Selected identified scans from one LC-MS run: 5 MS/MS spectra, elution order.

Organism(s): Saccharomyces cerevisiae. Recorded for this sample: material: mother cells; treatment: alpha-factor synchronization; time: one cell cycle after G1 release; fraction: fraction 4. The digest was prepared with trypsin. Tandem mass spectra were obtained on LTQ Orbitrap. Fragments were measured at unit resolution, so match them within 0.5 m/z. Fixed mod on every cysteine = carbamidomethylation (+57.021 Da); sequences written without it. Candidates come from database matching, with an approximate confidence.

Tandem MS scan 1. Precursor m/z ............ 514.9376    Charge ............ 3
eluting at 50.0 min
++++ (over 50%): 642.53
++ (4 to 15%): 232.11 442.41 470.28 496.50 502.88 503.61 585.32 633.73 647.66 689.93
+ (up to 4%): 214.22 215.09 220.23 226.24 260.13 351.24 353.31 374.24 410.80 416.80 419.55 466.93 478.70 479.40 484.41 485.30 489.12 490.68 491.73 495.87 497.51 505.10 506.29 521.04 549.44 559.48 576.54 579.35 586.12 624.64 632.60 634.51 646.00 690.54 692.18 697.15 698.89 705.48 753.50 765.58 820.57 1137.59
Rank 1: CVNETLDR[Label:13C(6)]PLADK[Label:13C(6)]
Est. probability: 99%
Modifications: a heavy SILAC label on R8 and a heavy SILAC label on K13
Intensity explained: 54%
Cleavages seen: 5 of 12
From protein: rDNA transcriptional regulator POL5 (POL5, P39985)
Protein's organism: Saccharomyces cerevisiae
Annotated peaks: a(2) = 232.11; b(2) = 260.13; y(8) 2+ = 470.28; b(4)-H2O = 485.30; y(9) 2+ = 521.04; y(10) 2+ = 585.32; y(11) 2+ = 642.53; y(12) 2+ = 692.18

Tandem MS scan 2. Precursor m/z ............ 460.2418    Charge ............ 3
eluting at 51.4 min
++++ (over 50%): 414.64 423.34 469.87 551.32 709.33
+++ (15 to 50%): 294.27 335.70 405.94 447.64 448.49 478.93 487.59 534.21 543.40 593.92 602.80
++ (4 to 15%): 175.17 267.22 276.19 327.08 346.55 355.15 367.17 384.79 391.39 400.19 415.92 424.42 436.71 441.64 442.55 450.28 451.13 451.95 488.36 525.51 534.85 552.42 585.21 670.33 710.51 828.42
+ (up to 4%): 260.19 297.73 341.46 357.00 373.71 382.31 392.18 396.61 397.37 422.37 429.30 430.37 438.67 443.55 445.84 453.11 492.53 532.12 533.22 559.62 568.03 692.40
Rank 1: DSISK[Label:2H(4)]YEEEIR[Label:13C(6)]
Est. probability: 90%
Modifications: a SILAC label on K5 and a heavy SILAC label on R11
Intensity explained: 38%
Cleavages seen: 3 of 10
From protein: Myosin-1 (MYO1, P08964)
Protein's organism: Saccharomyces cerevisiae
Annotated peaks: a(2) = 175.17; y(2)-H2O = 276.19; y(2) = 294.27; b(7) 2+ = 414.64; y(3) = 423.34; y(3) isotope = 424.42; b(8)-H2O 2+ = 469.87; b(8) 2+ = 478.93; y(4)-H2O or b(9)-H2O 2+ = 534.21; b(9) 2+ = 543.40

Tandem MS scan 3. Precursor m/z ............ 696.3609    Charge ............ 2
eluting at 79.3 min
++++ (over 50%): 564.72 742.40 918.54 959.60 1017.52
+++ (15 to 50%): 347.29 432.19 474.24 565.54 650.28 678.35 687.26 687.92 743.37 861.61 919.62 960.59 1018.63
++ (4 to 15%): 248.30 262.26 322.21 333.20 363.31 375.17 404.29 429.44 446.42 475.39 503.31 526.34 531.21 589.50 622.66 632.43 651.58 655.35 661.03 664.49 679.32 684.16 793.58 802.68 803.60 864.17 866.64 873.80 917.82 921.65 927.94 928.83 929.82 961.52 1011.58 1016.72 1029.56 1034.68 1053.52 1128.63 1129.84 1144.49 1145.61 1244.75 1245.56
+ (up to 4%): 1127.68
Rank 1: FGGIVGLSEYDTK[Label:13C(6)]
Est. probability: 98%
Modifications: a heavy SILAC label on K13
Intensity explained: 33%
Cleavages seen: 5 of 12
From protein: Phosphatidylinositol transfer protein PDR17 (PDR17, P53844)
Protein's organism: Saccharomyces cerevisiae
Annotated peaks: b(3) = 262.26; a(4) = 347.29; b(4) = 375.17; b(5) = 474.24; b(5) isotope = 475.39; a(6) = 503.31; b(6) = 531.21; parent-H2O 2+ = 687.26; y(8) = 918.54; y(8) isotope = 919.62; y(9) = 1017.52; y(9) isotope = 1018.63; y(12) = 1244.75

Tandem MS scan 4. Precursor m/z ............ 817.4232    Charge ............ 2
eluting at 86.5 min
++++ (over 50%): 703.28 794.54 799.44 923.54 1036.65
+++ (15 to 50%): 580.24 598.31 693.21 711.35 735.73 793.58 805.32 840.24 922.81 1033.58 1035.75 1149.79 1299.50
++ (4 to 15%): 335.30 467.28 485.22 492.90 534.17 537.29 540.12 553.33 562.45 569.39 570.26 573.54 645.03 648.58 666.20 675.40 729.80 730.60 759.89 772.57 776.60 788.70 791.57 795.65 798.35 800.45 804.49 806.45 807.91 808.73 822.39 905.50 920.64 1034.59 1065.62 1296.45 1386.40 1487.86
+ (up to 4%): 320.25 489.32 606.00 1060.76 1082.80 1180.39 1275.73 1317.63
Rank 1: SSYFIIEPQDLSTK[Label:13C(6)]
Est. probability: 99%
Modifications: a heavy SILAC label on K14
Intensity explained: 47%
Cleavages seen: 6 of 13
From protein: Midasin (MDN1, Q12019)
Protein's organism: Saccharomyces cerevisiae
Annotated peaks: b(3)-H2O = 320.25; b(4)-H2O = 467.28; b(4) = 485.22; y(5) = 569.39; a(5) = 570.26; b(5)-H2O = 580.24; b(5) = 598.31; b(6) = 711.35; y(12) 2+ = 730.60; y(7)-H2O = 776.60; y(7) = 794.54; y(7) isotope = 795.65; b(7)-H2O = 822.39; y(8)-H2O = 905.50; y(8) = 923.54; y(9) = 1036.65; b(9) = 1065.62; y(10) = 1149.79; b(11)-H2O = 1275.73

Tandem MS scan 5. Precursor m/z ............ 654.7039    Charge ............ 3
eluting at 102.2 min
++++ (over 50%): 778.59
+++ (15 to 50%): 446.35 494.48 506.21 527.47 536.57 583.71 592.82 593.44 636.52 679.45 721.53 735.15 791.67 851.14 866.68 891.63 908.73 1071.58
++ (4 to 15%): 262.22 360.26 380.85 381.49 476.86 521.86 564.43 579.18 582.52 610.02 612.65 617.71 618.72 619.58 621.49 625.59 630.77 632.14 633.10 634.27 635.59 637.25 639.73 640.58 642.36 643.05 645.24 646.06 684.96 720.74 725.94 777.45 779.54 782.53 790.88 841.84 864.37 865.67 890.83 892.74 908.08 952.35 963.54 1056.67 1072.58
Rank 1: TEFK[Label:13C(6)]PFDSLIGQVILDK[Label:13C(6)]
Est. probability: 99%
Modifications: a heavy SILAC label on K4 and a heavy SILAC label on K17
Intensity explained: 54%
Cleavages seen: 7 of 16
From protein: tRNA (guanine(37)-N(1))-methyltransferase (TRM5, P38793)
Protein's organism: Saccharomyces cerevisiae
Annotated peaks: b(3)-H2O = 360.26; y(8) 2+ = 446.35; y(4) = 494.48; b(9)-H2O 2+ = 527.47; b(9) 2+ = 536.57; b(10) 2+ = 592.82; y(5) = 593.44; b(11) 2+ = 621.49; y(6) = 721.53; b(13) 2+ = 735.15; y(7) = 778.59; y(7) isotope = 779.54; b(14)-H2O 2+ = 782.53; b(14) 2+ = 791.67; y(15) 2+ = 866.68; y(8) = 891.63; y(8) isotope = 892.74; b(9) = 1071.58; b(9) isotope = 1072.58